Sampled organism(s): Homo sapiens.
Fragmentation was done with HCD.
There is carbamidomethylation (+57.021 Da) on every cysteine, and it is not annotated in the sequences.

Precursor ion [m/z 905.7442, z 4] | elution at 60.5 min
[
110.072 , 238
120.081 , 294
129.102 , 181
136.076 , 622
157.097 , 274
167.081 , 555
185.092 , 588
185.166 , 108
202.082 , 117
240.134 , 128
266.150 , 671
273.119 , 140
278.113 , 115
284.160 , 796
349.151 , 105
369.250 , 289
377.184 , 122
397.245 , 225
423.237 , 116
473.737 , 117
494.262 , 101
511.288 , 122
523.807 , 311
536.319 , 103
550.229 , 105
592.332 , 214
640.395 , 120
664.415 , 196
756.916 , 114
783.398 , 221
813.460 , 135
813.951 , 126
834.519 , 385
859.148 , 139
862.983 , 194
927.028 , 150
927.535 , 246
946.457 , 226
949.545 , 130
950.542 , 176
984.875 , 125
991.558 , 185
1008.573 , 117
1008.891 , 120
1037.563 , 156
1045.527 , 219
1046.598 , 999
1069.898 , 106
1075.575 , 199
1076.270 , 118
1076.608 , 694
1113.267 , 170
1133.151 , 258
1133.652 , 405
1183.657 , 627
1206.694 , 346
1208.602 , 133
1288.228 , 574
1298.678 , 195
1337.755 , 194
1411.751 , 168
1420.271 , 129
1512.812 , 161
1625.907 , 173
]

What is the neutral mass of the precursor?
With 1.00728 as the proton mass, (m/z − 1.00728) × 4 = 3618.948 Da.

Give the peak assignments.
* 423.237 = y(3)+ +FTR
* 536.319 = y(4)+ +L
* 664.415 = y(5)+ +K
* 834.519 = y(7)+ +AV
* 949.545 = y(8)+ +D
* 1046.598 = y(9)+ +P
* 523.807 = y(9)++
* 1183.657 = y(10)+ +H
* 592.332 = y(10)++
* 1298.678 = y(11)+ +D
* 1411.751 = y(12)+ +L
* 1512.812 = y(13)+ +T
* 756.916 = y(13)++
* 1625.907 = y(14)+ +L
* 813.460 = y(14)++
* 862.983 = y(15)++ +V
* 927.028 = y(16)++ +K
* 991.558 = y(17)++ +E
* 1076.608 = y(19)++ +GL
* 1133.151 = y(20)++ +L
* 1206.694 = y(21)++ +F
* 1288.228 = y(22)++ +Y
* 859.148 = y(22)+++
* 1337.755 = y(23)++ +V
* 185.092 = b(2)+ +PS
* 284.160 = b(3)+ +V
* 397.245 = b(4)+ +I
* 511.288 = b(5)+ +N
* 783.398 = b(8)+ +SAN
* 946.457 = b(9)+ +Y
* 1045.527 = b(10)+ +V
* 1208.602 = b(11)+ +Y
* 167.081 = b(2)-H2O+
* 266.150 = b(3)-H2O+
* 494.262 = b(5)-NH3+
* 157.097 = a(2)+
* 369.250 = a(4)+
* 202.082 = int. NS
* 273.119 = int. NSA
* 278.113 = int. NY
* 349.151 = int. ANY
* 377.184 = int. NYV
* 110.072 = imm H
* 120.081 = imm F
* 136.076 = imm Y
* 927.535 = y(16)++ 13C
* 1133.652 = y(20)++ 13C

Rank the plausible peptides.
PSVINSANYVYFLGLEKVLTLDHPDAVKLFTR [99%]

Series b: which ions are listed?
b2, b3, b4, b5, b8, b9, b10 and b11.

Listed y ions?
y3, y4, y5, y7, y8, y9, y10, y11, y12, y13, y14, y15, y16, y17, y19, y20, y21, y22 and y23.

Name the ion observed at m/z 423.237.
m/z: 423.237 | Ion: y(3)+ | Description: the last 3 residues (FTR), charge 1+

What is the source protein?
Geranylgeranyl pyrophosphate synthase (GGPS1, O95749), residues 86 to 117.